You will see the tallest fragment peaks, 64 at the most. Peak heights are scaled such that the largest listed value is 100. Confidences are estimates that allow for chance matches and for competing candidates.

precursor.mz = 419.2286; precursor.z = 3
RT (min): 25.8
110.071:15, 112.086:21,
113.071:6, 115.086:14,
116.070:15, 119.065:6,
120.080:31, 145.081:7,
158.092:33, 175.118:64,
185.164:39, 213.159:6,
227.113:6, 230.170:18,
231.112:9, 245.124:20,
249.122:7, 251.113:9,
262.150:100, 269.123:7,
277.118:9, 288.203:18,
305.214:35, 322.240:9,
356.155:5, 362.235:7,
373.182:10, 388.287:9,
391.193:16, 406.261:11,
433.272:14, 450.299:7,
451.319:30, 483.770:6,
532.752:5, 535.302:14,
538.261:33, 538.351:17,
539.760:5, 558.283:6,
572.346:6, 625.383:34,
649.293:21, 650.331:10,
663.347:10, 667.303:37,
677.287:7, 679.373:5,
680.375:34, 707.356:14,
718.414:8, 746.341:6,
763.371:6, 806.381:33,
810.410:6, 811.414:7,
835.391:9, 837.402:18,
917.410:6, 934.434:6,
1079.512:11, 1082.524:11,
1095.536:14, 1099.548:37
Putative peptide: (+304.21)-QREFESR
Confidence: 99%
Competing matches: none close
PTMs: a TMTpro tag on the N-terminus; Mass error: -0.1 ppm; Bonds covered: 6 of 6; Observed mass: 1254.664 Da; Stretches of unproven order: none
Peak assignments: y1 175.12, y2 262.15, y3 391.19, y4 538.26, y5 667.30, b1 433.27, b3 718.41, y1-NH3 158.09, y2-NH3 245.12, y3-H2O 373.18, y5-H2O 649.29, y6-NH3 806.38, b2-NH3 572.35, internal EF-CO 249.12, internal EF 277.12, imm. R-NH3 112.09, imm. F 120.08, intact tag 305.21

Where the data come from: The sample was obtained from Mus musculus. Sample details: material: chondrocytes; extract: total protein (unenriched); fraction: 03. The digestion used trypsin. Acquisition was done on Orbitrap Fusion Lumos.